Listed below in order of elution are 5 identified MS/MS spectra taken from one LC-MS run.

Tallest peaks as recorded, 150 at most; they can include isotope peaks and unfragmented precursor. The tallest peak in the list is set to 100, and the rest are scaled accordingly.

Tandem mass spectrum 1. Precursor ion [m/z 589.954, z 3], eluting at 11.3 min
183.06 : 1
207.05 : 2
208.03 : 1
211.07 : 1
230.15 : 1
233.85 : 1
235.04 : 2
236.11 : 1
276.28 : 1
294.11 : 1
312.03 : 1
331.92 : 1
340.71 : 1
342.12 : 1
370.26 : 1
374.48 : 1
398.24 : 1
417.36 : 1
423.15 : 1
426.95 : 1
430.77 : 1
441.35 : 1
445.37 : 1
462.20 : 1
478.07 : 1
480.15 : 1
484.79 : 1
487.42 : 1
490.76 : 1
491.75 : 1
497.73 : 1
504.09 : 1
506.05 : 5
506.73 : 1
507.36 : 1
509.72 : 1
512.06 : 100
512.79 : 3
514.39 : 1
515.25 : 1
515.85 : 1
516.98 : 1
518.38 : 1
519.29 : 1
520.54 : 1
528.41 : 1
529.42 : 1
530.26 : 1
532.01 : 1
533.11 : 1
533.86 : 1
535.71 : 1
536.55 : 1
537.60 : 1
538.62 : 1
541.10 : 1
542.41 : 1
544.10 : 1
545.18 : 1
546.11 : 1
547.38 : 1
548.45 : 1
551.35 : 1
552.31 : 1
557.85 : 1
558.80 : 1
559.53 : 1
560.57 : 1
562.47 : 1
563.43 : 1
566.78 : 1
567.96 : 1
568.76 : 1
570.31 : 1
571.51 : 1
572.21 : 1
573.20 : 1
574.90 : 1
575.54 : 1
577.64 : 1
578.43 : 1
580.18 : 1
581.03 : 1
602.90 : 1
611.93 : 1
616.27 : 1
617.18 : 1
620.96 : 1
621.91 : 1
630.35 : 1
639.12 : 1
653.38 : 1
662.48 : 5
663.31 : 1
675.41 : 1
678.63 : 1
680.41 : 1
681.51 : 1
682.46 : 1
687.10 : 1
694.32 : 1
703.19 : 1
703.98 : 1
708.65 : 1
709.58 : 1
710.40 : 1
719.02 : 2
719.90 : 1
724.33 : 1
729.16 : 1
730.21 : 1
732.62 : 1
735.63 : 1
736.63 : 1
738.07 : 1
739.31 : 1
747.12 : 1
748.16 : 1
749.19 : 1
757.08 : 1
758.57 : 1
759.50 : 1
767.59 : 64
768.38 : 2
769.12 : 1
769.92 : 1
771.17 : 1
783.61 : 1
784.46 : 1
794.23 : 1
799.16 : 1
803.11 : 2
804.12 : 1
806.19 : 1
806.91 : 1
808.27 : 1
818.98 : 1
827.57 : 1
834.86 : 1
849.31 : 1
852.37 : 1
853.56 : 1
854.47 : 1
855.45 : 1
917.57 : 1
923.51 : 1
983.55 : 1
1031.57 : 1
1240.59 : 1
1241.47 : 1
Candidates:
1. YAPLTEGLAGDEKEM(+15.99)K	0.90
Bond coverage: 3 of 15
Protein match: Collagen alpha-1(XIV) chain (COL14A1, Q05707)
Residues: 476-491
Protein's organism: Homo sapiens
Order taken from the database: Y1-A2, T5-K16
Peak annotations: 207.05 (a2); 235.04 (b2); 512.06 (y14^3+); 662.48 (y12^2+); 719.02 (y13^2+); 767.59 (y14^2+)

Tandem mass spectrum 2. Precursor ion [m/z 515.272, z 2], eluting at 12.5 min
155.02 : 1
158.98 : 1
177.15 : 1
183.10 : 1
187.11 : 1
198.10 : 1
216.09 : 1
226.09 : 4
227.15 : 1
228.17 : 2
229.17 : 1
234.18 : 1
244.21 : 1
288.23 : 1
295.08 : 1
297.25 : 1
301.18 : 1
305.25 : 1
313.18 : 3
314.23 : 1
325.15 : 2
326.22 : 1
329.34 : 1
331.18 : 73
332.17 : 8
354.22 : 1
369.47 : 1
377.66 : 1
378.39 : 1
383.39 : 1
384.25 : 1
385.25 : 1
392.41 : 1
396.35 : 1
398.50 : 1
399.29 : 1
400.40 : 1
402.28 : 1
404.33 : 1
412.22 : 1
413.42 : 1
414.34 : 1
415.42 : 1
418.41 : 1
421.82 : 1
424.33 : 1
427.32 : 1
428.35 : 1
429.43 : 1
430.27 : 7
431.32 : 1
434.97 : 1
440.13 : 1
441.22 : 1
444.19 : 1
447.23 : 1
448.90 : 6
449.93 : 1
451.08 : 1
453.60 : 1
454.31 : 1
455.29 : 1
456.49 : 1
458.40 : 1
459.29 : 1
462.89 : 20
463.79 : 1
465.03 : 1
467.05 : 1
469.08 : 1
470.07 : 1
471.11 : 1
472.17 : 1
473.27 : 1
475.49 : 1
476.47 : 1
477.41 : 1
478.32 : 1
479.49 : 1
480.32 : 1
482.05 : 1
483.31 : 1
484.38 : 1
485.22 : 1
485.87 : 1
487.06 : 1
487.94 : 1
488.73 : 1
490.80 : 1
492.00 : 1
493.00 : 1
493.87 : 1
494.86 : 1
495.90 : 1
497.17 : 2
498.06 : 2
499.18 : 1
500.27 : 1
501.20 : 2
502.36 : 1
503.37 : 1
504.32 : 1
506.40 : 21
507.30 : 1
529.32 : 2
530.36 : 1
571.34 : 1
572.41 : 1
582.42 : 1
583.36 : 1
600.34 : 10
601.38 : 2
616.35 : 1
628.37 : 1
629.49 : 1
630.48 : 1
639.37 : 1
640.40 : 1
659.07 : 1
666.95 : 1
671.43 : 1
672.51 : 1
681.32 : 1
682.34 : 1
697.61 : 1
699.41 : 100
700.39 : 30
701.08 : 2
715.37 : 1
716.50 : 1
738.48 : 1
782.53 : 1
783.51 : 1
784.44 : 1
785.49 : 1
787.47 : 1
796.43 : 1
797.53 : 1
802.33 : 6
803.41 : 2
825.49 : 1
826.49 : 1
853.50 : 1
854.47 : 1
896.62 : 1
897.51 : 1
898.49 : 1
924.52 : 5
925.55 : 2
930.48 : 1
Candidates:
1. VKWDAVPGAS	0.99
Bond coverage: 5 of 9
Protein match: Collagen alpha-1(XIV) chain (COL14A1, Q05707)
Residues: 461-470
Protein's organism: Homo sapiens
Order taken from the database: V1-K2, W3-D4, P7-A9
Peak annotations: 313.18 (y4-H2O); 331.18 (y4); 430.27 (y5); 431.32 (y5 isotope); 462.89 (b9^2+); 506.40 (p-H2O^2+); 529.32 (b4); 530.36 (b4 isotope); 600.34 (b5); 601.38 (b5 isotope); 699.41 (b6); 700.39 (b6 isotope); 802.33 (y8); 803.41 (y8 isotope); 924.52 (b9); 925.55 (b9 isotope)

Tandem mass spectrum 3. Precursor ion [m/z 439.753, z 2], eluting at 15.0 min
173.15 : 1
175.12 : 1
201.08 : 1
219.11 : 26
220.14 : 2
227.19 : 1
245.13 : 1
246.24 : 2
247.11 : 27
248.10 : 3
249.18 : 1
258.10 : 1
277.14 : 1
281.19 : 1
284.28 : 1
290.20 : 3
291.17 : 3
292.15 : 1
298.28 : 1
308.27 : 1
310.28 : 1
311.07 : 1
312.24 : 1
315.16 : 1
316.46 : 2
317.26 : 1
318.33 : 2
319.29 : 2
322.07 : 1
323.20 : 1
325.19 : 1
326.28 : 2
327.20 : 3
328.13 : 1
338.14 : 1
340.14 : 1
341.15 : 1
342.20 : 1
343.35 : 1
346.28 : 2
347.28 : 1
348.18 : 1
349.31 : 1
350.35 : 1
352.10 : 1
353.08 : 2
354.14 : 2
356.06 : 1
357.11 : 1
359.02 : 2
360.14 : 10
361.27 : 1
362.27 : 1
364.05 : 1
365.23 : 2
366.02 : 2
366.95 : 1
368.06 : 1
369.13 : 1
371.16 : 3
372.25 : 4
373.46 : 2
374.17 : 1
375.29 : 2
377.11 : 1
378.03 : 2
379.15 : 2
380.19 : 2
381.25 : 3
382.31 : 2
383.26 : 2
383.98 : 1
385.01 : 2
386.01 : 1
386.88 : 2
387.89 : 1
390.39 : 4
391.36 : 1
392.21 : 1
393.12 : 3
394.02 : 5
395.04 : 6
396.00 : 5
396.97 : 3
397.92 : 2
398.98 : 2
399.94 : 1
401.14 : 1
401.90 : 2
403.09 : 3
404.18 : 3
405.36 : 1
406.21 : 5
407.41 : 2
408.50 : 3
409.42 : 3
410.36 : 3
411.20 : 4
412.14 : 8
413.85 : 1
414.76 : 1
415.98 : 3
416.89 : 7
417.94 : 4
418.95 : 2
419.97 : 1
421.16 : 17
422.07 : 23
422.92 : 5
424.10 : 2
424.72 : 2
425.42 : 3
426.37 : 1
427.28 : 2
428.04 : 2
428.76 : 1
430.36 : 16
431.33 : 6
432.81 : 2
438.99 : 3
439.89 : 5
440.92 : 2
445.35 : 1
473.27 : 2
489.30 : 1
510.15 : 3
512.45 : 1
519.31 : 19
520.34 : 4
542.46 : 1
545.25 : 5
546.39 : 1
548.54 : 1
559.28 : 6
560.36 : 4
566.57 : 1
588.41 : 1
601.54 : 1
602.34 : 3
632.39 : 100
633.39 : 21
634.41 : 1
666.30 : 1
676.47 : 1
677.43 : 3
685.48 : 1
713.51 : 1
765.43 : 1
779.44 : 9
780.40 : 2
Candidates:
1. VFLIDGSK	0.95
Bond coverage: 5 of 7
Protein match: Matrilin-1 (MATN1, P21941)
Residues: 277-284
Protein's organism: Homo sapiens
Order taken from the database: G6-K8
Peak annotations: 219.11 (a2); 247.11 (b2); 291.17 (y3); 360.14 (b3); 361.27 (b3 isotope); 406.21 (y4); 519.31 (y5); 520.34 (y5 isotope); 632.39 (y6); 633.39 (y6 isotope); 779.44 (y7); 780.40 (y7 isotope)

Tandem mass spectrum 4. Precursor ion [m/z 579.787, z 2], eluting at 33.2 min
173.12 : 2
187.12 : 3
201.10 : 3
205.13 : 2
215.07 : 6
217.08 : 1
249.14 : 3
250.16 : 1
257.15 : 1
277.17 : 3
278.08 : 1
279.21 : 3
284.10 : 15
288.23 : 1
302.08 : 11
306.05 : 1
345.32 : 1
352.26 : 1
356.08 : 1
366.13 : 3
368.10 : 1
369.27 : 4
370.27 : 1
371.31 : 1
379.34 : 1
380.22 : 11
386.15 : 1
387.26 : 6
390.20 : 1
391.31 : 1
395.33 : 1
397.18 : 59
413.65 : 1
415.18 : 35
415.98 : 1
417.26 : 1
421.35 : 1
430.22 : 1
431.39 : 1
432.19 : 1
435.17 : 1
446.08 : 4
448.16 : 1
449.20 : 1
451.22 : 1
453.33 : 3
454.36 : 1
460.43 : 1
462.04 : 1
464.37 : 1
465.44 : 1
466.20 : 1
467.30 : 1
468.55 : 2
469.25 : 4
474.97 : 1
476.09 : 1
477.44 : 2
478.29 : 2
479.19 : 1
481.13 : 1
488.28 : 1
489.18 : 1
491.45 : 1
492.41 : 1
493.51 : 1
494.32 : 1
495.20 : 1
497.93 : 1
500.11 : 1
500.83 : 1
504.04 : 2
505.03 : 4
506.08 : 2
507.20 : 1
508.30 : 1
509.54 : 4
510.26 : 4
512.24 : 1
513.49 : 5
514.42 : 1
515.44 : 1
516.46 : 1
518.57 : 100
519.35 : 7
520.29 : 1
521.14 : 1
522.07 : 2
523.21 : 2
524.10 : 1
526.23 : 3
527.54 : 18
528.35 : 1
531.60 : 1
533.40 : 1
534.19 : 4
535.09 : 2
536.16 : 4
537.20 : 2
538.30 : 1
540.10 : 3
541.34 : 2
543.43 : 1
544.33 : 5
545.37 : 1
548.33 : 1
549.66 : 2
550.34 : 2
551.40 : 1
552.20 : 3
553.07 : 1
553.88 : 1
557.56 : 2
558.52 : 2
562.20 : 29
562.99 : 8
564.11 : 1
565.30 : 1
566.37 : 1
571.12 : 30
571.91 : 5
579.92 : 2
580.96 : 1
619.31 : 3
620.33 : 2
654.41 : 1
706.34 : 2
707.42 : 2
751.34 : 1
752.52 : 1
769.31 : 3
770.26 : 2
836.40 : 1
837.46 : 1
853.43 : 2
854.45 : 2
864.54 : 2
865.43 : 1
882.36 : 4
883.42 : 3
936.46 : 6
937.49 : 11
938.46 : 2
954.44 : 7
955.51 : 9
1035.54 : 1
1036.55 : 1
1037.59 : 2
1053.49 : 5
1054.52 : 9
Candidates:
1. YLIDNSFTVS	0.90
Bond coverage: 7 of 9
Protein match: Matrilin-1 (MATN1, P21941)
Residues: 360-369
Protein's organism: Homo sapiens
Order taken from the database: Y1-L2, D4-N5
Peak annotations: 187.12 (y2-H2O); 249.14 (a2); 277.17 (b2); 453.33 (y4); 540.10 (y5); 619.31 (b5); 706.34 (b6); 769.31 (y7); 770.26 (y7 isotope); 853.43 (b7); 882.36 (y8); 883.42 (y8 isotope); 936.46 (b8-H2O); 937.49 (b8-NH3); 938.46 (b8-NH3 isotope); 954.44 (b8); 1053.49 (b9)

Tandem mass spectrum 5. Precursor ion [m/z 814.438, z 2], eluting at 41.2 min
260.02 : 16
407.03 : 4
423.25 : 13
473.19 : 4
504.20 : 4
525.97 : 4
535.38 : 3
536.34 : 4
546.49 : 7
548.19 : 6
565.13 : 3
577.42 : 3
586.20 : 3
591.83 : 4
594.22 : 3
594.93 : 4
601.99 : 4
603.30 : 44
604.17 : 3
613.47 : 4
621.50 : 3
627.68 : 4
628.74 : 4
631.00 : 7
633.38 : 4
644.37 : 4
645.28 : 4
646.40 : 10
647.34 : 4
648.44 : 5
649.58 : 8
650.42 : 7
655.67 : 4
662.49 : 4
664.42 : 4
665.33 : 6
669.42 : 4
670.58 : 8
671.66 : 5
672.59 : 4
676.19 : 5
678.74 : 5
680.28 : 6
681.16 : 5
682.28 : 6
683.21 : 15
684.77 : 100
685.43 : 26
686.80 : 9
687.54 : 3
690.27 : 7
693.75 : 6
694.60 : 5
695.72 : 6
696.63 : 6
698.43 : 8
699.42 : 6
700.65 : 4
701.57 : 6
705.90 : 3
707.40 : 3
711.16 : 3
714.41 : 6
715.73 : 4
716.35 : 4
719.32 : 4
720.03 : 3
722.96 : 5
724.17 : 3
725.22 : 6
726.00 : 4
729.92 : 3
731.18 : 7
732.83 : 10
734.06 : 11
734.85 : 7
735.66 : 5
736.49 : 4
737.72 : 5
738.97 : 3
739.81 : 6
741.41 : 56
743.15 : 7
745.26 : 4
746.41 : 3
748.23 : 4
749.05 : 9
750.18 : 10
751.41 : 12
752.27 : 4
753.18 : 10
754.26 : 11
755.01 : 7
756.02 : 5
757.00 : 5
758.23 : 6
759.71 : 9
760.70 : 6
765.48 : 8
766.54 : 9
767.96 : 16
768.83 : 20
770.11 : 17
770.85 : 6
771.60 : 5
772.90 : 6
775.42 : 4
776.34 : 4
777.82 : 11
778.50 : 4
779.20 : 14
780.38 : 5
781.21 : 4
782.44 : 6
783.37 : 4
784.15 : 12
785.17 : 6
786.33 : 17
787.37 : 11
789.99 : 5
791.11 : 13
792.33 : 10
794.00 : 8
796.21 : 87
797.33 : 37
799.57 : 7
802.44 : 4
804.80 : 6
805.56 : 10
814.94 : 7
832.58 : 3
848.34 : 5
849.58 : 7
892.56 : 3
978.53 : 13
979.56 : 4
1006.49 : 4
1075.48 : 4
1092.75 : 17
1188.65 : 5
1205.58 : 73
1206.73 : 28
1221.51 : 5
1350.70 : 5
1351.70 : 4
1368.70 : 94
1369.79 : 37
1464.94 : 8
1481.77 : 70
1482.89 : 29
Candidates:
1. IPPVNTNLENLYLQ	0.99
Bond coverage: 7 of 13
Protein match: Fibromodulin (FMOD, Q06828)
Residues: 308-321
Protein's organism: Homo sapiens
Order taken from the database: I1-V4, N5-T6, N7-E9
Peak annotations: 260.02 (y2); 423.25 (y3); 504.20 (b5-NH3); 536.34 (y4); 719.32 (b7-NH3); 805.56 (p-H2O^2+); 978.53 (b9); 979.56 (b9 isotope); 1006.49 (y8); 1075.48 (b10-NH3); 1188.65 (b11-NH3); 1205.58 (b11); 1206.73 (b11 isotope); 1221.51 (y10); 1350.70 (b12-H2O); 1368.70 (b12); 1369.79 (b12 isotope); 1481.77 (b13); 1482.89 (b13 isotope)

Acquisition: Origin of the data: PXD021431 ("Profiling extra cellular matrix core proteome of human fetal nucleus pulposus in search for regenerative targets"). Sample from Homo sapiens. Sample conditions: material: nucleus pulposus tissue; extract: total protein (RIPA and 2% SDS), SDS-PAGE pre-fractionated. The peptides come from proteins digested with trypsin. Acquisition: CID on LTQ Orbitrap Velos. Low-resolution MS/MS; allow 0.5 m/z on fragment masses.